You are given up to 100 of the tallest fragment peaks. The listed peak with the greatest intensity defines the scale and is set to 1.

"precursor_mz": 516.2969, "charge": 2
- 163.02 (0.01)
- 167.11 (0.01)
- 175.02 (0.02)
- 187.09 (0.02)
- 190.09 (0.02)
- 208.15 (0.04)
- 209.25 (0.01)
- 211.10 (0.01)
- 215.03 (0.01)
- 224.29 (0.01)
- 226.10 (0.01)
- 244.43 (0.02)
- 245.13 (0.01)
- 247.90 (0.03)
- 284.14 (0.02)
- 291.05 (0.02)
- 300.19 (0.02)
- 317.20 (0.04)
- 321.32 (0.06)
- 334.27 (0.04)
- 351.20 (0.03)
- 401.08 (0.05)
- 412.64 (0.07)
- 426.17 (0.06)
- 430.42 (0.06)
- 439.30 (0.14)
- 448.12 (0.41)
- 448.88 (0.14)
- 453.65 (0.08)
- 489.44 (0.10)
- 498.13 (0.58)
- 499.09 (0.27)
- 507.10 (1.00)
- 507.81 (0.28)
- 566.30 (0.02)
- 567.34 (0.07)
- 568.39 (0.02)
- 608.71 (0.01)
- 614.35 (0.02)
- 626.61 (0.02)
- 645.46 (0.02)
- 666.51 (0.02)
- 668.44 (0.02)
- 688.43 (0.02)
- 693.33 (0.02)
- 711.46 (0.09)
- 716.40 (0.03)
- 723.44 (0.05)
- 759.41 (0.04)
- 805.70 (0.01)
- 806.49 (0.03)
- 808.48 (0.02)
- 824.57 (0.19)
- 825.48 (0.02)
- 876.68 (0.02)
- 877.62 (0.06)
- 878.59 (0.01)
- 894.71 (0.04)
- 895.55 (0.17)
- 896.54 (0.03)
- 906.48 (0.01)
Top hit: K(+8)ATGVMDR(+10)K(+8), 99%
PTMs: a heavy SILAC label on K1, a heavy SILAC label on R8 and a heavy SILAC label on K9; Chemical formula: C23[13C]18H76N6[15N]8O13S; Precursor error: -1.1 ppm; Bonds covered: 6 of 8; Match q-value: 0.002; From protein: ATP synthase subunit alpha (atpA, A6QIU9); Precursor neutral mass: 1030.579 Da
Fragment matches: y_2 321.32, y_4 567.34, y_5 666.51, y_6 723.44, y_7 824.57, y_8 895.55, y_8^2 448.12, b_2 208.15, b_7 711.46, y_7-18 806.49, b_7-18 693.33, b_8^2 or y_8-18^2 439.30, precursor-18^2 507.10, y_7 13C 825.48, y_8 13C 896.54

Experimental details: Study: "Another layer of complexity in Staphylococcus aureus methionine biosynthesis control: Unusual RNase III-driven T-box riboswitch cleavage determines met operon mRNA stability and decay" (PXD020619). Organism of origin: Staphylococcus aureus subsp. aureus str. Newman. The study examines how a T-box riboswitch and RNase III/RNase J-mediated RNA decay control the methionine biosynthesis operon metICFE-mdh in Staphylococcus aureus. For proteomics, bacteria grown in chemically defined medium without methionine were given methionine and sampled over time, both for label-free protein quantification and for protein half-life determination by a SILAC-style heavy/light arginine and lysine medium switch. The sample: strain: Newman; material: cells; medium: chemically defined medium without methionine; treatment: methionine addition after methionine deprivation; dose: 10 mM methionine. Digestion: trypsin. Expect fragment mass errors of up to 0.5 m/z.